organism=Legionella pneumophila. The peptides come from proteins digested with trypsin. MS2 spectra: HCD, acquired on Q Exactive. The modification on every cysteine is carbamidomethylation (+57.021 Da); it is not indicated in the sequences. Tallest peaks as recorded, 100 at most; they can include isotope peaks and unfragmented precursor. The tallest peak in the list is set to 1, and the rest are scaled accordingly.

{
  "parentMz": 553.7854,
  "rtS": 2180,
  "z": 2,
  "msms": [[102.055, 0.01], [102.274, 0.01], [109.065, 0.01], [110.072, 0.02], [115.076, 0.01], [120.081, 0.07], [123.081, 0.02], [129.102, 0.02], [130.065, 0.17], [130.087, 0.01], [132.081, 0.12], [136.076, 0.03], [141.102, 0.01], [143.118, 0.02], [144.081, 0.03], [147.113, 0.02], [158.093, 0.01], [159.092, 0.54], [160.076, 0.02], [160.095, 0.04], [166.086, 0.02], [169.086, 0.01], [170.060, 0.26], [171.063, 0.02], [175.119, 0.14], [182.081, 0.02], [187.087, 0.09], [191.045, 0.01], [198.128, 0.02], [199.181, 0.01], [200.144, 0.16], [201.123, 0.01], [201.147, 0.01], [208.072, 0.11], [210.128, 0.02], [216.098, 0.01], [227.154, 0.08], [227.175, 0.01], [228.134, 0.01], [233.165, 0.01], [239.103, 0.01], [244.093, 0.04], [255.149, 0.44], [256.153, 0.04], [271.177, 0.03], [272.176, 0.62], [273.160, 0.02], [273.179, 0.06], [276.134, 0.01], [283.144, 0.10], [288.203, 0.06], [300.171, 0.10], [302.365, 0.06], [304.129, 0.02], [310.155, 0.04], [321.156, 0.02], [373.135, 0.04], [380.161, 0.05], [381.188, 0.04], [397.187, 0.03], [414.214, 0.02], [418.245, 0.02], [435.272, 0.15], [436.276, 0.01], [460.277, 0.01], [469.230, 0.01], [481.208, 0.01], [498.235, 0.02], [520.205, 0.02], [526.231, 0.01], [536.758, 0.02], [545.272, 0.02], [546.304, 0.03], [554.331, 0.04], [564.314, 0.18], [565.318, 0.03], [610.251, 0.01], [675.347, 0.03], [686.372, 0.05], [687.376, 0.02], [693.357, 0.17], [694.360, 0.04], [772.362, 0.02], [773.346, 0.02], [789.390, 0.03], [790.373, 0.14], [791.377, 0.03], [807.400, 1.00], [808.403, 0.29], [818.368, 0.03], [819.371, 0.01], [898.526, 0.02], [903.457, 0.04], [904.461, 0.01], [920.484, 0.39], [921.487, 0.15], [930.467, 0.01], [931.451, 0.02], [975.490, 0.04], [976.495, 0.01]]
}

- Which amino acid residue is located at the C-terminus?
  Arginine, R.

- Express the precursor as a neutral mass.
  M = (m/z − 1.00728) × 2 = 1105.556 Da.

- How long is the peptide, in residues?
  Number of residues: 8.

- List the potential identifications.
  WLNEEFLR - 99%

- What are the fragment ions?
  102.055: imm(E); 120.081: imm(F); 158.093: y1-17; 159.092: imm(W); 160.095: imm(W) isotope; 175.119: y1; 216.098: NE-28 internal; 228.134: LN internal; 244.093: NE internal; 271.177: y2-17; 272.176: a2; 273.179: a2 isotope; 288.203: y2; 300.171: b2; 373.135: NEE internal; 397.187: b3-17; 414.214: b3; 418.245: y3-17; 435.272: y3; 436.276: y3 isotope; 520.205: NEEF internal; 526.231: b4-17; 545.272: parent-17^2+; 546.304: y4-18; 564.314: y4; 565.318: y4 isotope; 675.347: y5-18; 693.357: y5; 694.360: y5 isotope; 789.390: y6-18; 790.373: y6-17; 791.377: y6-17 isotope; 807.400: y6; 808.403: y6 isotope; 903.457: y7-17; 904.461: y7-17 isotope; 920.484: y7; 921.487: y7 isotope